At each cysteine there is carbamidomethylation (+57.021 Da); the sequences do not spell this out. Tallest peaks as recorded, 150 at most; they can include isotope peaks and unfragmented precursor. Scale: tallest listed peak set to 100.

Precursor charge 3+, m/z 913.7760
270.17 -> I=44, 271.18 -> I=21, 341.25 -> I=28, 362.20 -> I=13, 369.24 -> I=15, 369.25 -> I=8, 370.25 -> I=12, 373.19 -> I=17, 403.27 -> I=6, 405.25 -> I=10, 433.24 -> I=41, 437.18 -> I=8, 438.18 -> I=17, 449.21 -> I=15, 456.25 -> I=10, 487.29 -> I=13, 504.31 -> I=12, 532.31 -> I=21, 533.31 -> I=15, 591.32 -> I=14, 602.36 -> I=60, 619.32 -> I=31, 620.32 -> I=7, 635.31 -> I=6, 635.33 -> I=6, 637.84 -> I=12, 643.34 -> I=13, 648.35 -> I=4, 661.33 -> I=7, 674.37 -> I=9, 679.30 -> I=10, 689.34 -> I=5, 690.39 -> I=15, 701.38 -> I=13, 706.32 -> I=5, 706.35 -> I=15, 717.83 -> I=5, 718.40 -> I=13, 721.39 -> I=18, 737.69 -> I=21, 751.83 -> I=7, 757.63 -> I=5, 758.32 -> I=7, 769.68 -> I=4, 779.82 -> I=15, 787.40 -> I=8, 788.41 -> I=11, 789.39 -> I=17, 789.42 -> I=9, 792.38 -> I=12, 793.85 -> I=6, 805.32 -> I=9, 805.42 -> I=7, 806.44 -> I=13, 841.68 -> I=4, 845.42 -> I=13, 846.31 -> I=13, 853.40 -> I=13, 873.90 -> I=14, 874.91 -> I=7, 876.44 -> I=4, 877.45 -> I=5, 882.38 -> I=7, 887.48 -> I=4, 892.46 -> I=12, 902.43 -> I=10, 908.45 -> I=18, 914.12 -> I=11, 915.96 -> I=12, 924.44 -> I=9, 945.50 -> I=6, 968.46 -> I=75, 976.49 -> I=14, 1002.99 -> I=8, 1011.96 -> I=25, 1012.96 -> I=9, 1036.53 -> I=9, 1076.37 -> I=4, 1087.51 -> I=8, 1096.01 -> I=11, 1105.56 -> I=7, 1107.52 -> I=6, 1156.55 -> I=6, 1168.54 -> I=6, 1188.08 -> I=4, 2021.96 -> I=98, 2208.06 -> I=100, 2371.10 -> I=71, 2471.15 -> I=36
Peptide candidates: {"VAVVYWSSTGNTEAMANAVADGIREK": "high, 90%"}
Mods: none
Calculated mass: 2738.3334 Da
Mass error: -9.9 ppm
Precursor neutral mass: 2738.306 Da
Stretches of unproven order: V1-V4, T9-G10, N11-A14, M15-A18, A20-D21, G22-K26
Assigned peaks: 602.36 -> y5, 788.41 -> y7, 887.48 -> y8, 637.84 -> y12^2, 845.42 -> y16^2, 924.44 -> y18^2, 2021.96 -> y20, 2208.06 -> y21, 2371.10 -> y22, 369.25 -> b4, 532.31 -> b5, 718.40 -> b6, 805.42 -> b7, 892.46 -> b8, 1096.01 -> y21-NH3^2, 787.40 -> b7-H2O, 341.25 -> a4, 504.31 -> a5, 690.39 -> a6, 533.31 -> b5 iso1

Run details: Enzymatic digestion was performed using trypsin.